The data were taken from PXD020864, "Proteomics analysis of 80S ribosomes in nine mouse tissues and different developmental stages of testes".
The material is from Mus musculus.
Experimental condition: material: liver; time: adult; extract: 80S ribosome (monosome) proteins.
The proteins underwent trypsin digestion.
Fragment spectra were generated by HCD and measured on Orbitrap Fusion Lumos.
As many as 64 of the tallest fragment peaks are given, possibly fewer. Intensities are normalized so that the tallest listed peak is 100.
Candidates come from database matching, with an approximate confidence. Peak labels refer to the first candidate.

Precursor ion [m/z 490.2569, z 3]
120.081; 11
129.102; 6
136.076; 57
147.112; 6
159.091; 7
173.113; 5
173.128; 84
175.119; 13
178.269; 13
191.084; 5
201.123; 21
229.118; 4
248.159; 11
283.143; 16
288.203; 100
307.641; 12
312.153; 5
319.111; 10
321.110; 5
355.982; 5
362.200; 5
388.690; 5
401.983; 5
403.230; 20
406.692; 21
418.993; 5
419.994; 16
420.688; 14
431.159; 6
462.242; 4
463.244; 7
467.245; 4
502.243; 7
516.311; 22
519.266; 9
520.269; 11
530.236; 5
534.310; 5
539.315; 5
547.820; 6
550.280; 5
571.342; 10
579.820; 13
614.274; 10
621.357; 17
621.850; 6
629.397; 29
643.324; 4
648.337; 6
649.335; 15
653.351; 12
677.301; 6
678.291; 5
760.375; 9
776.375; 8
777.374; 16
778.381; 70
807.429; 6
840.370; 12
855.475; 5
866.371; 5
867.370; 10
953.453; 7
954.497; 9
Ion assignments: 175.119 y1 +R, 288.203 y2 +I, 403.230 y3 +D, 516.311 y4 +I, 629.397 y5 +L, 579.820 y9(2+), 653.351 y10(2+) +F, 614.274 b4, 307.641 b4(2+), 840.370 b6 +PE, 420.688 b6(2+), 953.453 b7 +L, 547.820 y9-CH4SO(2+), 621.357 y10-CH4SO(2+), 550.280 b4-CH4SO, 776.375 b6-CH4SO, 283.143 a2, 201.123 internal ID-CO, 229.118 internal ID, 530.236 internal RM[Oxidation]PE, 120.081 immonium F, 136.076 immonium Y
Sequence: YFRM[Oxidation]PELIDIR (0.99)
Modified residues: oxidation on M4
Calculated mass: 1467.7544 Da
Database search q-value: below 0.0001
Measured neutral mass: 1467.749 Da
Order taken from the database: R3-M4, P5-E6